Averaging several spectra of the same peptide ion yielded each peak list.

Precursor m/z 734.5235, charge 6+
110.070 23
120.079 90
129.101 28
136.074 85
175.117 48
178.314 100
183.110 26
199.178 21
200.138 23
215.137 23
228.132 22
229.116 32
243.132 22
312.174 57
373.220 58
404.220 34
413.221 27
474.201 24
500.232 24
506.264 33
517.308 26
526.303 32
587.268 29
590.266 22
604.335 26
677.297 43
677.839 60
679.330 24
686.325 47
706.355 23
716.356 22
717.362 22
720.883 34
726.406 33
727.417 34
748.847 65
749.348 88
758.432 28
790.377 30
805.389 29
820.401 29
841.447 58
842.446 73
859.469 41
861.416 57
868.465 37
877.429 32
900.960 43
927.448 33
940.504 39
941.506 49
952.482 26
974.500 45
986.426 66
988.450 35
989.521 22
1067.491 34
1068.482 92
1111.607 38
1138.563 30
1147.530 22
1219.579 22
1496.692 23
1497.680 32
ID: QVDPAALTVHYVTALGTDSFSQQMLDAWHGENVDTSLTQR
Conf.: low, 60%
Peak identities:
110.070  imm H
120.079  imm F
136.074  imm Y
175.117  y1
200.138  a2
228.132  b2
404.220  y3
517.308  y4
604.335  y5
820.401  y7
1219.579  y11

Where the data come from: The sample was sourced from Escherichia coli. Ion dissociation was performed by HCD.